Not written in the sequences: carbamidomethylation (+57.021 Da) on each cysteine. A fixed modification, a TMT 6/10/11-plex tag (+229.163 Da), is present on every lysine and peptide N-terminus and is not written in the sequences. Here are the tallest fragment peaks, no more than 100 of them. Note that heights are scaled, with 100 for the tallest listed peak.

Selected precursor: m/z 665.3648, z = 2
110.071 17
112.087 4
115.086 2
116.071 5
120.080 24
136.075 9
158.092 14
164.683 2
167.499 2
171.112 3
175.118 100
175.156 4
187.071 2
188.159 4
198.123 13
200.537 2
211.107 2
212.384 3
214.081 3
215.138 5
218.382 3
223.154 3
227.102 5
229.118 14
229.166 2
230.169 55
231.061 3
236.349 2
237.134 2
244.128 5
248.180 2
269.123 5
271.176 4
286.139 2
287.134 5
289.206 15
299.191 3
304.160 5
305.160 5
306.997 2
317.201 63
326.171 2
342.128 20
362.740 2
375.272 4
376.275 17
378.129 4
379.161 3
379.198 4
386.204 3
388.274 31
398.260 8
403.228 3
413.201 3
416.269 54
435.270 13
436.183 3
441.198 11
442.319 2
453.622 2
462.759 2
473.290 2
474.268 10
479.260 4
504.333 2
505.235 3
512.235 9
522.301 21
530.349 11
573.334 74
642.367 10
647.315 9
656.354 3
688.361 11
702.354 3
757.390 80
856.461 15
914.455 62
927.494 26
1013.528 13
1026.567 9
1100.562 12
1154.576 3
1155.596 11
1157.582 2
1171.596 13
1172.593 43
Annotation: 175.118 = y1, 304.160 = y2, 403.228 = y3, 474.268 = y4, 573.334 = y5, 688.361 = y6, 914.455 = y8, 1013.528 = y9, 317.201 = b1, 416.269 = b2, 642.367 = b4, 757.390 = b5, 856.461 = b6, 927.494 = b7, 1026.567 = b8, 1155.596 = b9, 158.092 = y1-NH3, 287.134 = y2-NH3, 386.204 = y3-NH3, 398.260 = b2-H2O, 289.206 = a1, 388.274 = a2, 656.354 = precursor-H2O(2+), 171.112 = int VA, 211.107 = int VE-H2O, 227.102 = int PE, 229.118 = int VE, 286.139 = int DVA, 326.171 = int VPE, 342.128 = int PED, 441.198 = int VPED, 512.235 = int PEDVA, 112.087 = imm(R-NH3), 230.169 = intact tag
What it could be:
#1 SVPEDVAVER (0.99)
Mods: only the fixed ones
Molecular formula: C54[13C]4H97N14[15N]O20
Calculated mass: 1328.7139 Da
Matched intensity: 70%
Source protein: Guanylate kinase 1 (CHLRE_08g377350v5, A0A2K3DHS7)
Peptide ends: one end was not made by the enzyme

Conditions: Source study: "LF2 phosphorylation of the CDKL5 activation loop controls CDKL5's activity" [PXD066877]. Sample from Chlamydomonas reinhardtii. Experimental condition: method: TMT 6-plex, Q Exactive Plus. The digesting enzyme was trypsin. Acquired with HCD fragmentation.